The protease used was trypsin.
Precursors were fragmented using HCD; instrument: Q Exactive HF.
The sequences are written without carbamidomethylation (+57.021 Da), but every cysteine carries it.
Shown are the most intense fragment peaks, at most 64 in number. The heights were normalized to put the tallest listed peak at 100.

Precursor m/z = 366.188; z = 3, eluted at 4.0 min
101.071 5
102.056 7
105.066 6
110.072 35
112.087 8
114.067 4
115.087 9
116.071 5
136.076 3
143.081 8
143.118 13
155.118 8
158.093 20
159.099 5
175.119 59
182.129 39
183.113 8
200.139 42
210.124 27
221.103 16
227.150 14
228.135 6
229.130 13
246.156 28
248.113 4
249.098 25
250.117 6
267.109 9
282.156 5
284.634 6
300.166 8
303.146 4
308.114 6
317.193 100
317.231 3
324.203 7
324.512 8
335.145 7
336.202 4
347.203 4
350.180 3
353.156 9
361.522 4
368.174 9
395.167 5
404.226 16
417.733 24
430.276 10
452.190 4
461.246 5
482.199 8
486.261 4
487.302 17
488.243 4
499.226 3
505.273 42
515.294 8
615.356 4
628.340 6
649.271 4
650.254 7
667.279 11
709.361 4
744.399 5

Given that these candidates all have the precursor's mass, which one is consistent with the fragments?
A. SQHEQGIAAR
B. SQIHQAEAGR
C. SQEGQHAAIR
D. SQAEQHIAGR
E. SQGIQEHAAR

Chosen: A (SQHEQGIAAR).

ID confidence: confident
Peak labels: imm(Q) 101.071, imm(E) 102.056, imm(H) 110.072, imm(R-NH3) 112.087, int AA-CO 115.087, int AA 143.081, y1-NH3 158.093, y3++ 159.099, y1 175.119, y2-NH3 229.130, y2 246.156, int HE-H2O 249.098, int HE 267.109, y3-NH3 300.166, y3 317.193, b3-H2O 335.145, b3 353.156, int QHE 395.167, y4 430.276, int HEQG 452.190, b4 482.199, y5 487.302, y6 615.356, b6-H2O 649.271, b6-NH3 650.254, b6 667.279, y7 744.399